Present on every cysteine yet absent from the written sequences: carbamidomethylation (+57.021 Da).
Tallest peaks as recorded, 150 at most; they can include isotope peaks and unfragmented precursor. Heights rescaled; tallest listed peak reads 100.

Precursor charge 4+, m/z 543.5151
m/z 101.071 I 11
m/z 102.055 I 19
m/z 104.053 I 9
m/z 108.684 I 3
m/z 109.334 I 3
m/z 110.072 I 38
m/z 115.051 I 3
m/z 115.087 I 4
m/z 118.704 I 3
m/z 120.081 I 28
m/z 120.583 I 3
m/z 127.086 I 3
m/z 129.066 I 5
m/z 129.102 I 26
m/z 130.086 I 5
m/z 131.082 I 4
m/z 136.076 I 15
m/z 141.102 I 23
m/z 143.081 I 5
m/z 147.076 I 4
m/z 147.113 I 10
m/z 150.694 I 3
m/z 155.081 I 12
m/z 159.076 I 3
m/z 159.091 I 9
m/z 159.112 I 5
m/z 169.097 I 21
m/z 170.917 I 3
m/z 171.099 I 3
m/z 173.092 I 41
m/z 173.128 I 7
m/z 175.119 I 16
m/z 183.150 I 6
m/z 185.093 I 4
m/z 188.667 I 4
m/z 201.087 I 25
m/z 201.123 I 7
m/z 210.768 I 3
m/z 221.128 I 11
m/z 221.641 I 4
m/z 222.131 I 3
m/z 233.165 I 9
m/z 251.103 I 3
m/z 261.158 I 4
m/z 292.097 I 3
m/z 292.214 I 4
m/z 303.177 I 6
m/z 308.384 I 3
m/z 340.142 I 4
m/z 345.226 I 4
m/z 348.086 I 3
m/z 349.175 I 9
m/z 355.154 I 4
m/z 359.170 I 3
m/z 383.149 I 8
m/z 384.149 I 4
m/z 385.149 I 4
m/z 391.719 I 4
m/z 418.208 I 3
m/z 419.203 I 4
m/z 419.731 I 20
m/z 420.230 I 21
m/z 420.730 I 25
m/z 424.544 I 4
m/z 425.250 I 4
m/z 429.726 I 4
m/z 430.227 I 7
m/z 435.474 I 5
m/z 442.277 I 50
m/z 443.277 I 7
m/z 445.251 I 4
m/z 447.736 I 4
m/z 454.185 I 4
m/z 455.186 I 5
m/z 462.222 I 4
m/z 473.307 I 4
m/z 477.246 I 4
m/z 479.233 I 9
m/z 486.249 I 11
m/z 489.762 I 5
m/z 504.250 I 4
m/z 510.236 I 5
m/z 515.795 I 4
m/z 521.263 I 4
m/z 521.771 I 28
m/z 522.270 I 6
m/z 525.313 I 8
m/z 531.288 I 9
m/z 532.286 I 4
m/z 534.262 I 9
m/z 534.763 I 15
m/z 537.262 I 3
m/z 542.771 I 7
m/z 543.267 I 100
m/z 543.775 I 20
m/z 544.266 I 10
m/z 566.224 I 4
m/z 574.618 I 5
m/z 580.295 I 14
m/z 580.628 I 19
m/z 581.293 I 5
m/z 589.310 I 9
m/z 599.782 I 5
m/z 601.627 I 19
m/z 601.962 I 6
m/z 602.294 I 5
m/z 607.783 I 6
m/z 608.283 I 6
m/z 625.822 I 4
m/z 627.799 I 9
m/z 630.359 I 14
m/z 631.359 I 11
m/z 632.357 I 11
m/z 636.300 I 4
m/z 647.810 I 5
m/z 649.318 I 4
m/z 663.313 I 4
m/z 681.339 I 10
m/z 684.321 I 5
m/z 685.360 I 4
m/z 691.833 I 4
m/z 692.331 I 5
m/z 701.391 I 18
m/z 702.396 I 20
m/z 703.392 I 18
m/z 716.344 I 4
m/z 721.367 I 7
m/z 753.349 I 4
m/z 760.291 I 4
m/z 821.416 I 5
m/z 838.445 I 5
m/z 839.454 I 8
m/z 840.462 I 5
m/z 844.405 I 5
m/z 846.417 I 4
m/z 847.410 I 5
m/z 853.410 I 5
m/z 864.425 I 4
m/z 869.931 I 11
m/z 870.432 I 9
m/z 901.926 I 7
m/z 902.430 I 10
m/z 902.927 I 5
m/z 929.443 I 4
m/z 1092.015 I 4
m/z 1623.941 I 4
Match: AEPAPPLHHDIM(ox)EQM(ox)PGLR 90%
Modifications: oxidation on M12 and oxidation on M15 | Calculated monoisotopic mass: 2170.0299 Da | Intensity explained: 26% | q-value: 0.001 | Neutral mass: 2170.031 Da | Order not fixed by the main ion series: A1-E2, P3-A4, P6-M12, E13-Q14, G17-L18
Ion assignments:
- y1, 175.119
- y3, 345.226
- y4, 442.277
- y4²⁺, 221.641
- y5, 589.310
- y7, 846.417
- y14²⁺, 853.410
- y15²⁺, 901.926
- y15³⁺, 601.627
- b2, 201.087
- b12²⁺, 663.313
- y4-NH3, 425.250
- y5-CH4SO, 525.313
- y8-CH4SO, 929.443
- y14-CH4SO²⁺, 821.416
- y14-H2O²⁺, 844.405
- y15-CH4SO²⁺, 869.931
- a2, 173.092
- imm. Q, 101.071
- imm. E, 102.055
- imm. M, 104.053
- imm. H, 110.072
- y4 13C, 443.277
- y15³⁺ 13C, 601.962
- y15³⁺ 13C2, 602.294
- y15-CH4SO²⁺ 13C, 870.432
- y15²⁺ 13C, 902.430
- y15²⁺ 13C2, 902.927

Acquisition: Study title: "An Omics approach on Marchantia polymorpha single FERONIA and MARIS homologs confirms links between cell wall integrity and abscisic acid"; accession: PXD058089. The sample derives from Marchantia polymorpha. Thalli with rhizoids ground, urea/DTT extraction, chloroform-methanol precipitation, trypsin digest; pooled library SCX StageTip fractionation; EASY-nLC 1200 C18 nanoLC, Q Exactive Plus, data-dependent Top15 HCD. The digesting enzyme was trypsin. Spectra were recorded on Q Exactive Plus using HCD fragmentation.